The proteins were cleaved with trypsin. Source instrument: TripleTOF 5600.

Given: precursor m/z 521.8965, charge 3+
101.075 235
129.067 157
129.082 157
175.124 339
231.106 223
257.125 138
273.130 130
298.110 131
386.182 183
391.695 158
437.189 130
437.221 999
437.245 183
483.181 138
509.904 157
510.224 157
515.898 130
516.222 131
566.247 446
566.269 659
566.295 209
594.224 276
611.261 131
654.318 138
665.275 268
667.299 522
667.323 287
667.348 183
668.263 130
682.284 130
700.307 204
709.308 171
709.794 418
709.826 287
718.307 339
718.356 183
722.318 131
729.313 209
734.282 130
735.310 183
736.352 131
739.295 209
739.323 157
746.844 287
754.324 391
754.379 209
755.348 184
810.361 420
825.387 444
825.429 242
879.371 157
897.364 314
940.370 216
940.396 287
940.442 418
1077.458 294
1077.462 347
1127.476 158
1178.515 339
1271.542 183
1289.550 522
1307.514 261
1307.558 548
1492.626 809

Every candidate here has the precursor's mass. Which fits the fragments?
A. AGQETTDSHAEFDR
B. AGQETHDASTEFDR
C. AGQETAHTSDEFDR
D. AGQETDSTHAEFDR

B - AGQETHDASTEFDR. Per candidate, the matched b and y ions number 13 for A, 20 for B, 13 for C and 13 for D.

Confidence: 99%
Peak assignments: a2 101.075, b2 129.067, y1 175.124, b3 257.125, y2-NH3 273.130, b4 386.182, y3 437.221, int ETHD 483.181, p-H2O+++ 515.898, p-NH3+++ 516.222, y4 566.247, y5 667.299, y12-H2O++ 709.308, y12-NH3++ 709.794, y12++ 718.307, y6-H2O 736.352, b7 739.295, y13++ 746.844, y6 754.324, b8 810.361, y7 825.387, b9-H2O 879.371, b9 897.364, y8 940.396, y9 1077.458, b11 1127.476, y10 1178.515, y11-H2O 1289.550, y11 1307.558, y13 1492.626